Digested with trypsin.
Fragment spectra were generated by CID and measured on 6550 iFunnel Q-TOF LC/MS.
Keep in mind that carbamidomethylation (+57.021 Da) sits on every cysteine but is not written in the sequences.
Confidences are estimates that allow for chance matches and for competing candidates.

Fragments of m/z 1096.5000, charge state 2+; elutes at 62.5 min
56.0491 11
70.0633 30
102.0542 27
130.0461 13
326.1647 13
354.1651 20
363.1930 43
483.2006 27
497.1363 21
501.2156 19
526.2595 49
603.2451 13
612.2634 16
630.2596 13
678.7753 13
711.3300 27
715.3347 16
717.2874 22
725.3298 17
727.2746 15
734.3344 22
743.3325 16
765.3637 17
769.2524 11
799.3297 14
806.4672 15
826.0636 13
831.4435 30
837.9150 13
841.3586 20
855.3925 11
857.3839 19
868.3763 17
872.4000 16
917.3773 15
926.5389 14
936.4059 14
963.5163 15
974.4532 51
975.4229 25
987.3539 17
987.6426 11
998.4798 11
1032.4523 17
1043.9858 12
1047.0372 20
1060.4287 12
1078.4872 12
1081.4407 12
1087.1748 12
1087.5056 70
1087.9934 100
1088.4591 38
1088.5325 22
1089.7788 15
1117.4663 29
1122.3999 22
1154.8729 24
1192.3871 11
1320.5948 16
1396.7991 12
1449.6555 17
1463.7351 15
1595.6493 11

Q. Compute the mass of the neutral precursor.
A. Neutral mass: 2190.985 Da; formula: (m/z − 1.00728) × 2.

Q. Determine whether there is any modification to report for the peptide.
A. Modifications to report: none.

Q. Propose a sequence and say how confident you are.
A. {"ELEEEIENMGGHLNAYTSR": "high"}

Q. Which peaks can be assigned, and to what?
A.
363.1930: y3
526.2595: y4
711.3300: y6
1320.5948: y12
1449.6555: y13
725.3298: y13^2+
975.4229: y17^2+
501.2156: b4
630.2596: b5
743.3325: b6
872.4000: b7
1117.4663: b9
354.1651: b3-H2O
483.2006: b4-H2O
612.2634: b5-H2O
102.0542: a1
1087.5056: prec-H2O^2+
1087.9934: prec-NH3^2+

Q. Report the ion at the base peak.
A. Peak m/z 1087.9934 -> prec-NH3^2+: the whole peptide after loss of ammonia.

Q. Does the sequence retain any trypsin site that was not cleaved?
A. None were missed.

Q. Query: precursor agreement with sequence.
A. The deviation from the calculated m/z of 1096.4999 is +0.1 ppm.